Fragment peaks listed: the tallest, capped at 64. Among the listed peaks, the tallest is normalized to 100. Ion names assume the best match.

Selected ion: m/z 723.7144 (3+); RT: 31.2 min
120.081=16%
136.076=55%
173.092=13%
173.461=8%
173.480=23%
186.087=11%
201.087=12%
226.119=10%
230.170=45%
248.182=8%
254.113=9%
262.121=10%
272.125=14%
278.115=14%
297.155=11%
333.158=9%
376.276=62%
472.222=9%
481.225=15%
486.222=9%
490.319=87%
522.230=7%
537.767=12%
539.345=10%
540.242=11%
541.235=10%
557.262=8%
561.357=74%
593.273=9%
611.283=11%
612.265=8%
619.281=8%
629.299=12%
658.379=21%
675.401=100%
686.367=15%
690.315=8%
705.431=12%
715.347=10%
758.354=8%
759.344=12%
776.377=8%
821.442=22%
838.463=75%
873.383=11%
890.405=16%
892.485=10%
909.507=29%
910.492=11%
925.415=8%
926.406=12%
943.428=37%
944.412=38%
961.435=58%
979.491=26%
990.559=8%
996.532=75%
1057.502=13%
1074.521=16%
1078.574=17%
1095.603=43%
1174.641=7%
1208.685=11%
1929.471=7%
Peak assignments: 120.08 immonium F, 136.08 immonium Y, 173.09 a2, 186.09 internal-AN, 201.09 b2, 230.17 whole tag, 254.11 b3-H2O, 262.12 internal-FN, 272.13 b3, 278.12 internal-YN, 333.16 internal-AFN, 376.28 y1, 490.32 y2, 540.24 b6-H2O, 561.36 y3, 611.28 b7-H2O, 612.27 b7-NH3, 658.38 y4-NH3, 675.40 y4, 758.35 b8-H2O, 821.44 y5-NH3, 838.46 y5, 873.38 b9-NH3, 890.41 b9, 909.51 y6, 943.43 b10-H2O, 944.41 b10-NH3, 961.44 b10, 996.53 y7, 1057.50 b11-NH3, 1074.52 b11, 1078.57 y8-NH3, 1095.60 y8, 1208.69 y9
Candidate: EAAANTAFNAIVSAYNANK[TMT6plex]
Certainty: highly likely
Close rivals: none
Formula: C92[13C]4H150N25[15N]O31 | Calculated mass: 2168.1065 Da | Precursor error: +6.9 ppm | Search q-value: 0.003 | Source protein: Flagellar associated protein (CHLRE_02g081050v5, A0A2K3E0J7) | Position in protein: 218-236 | Measured neutral mass: 2168.121 Da | Order not shown by the fragments: E1-A2, A4-N9

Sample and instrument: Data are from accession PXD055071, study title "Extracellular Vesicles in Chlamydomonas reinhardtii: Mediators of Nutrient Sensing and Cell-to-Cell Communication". The origin of the sample is Chlamydomonas reinhardtii. Experimental condition: material: extracellular vesicles from culture medium. Digestion protease: trypsin. Which instrument and fragmentation? Orbitrap Fusion and HCD.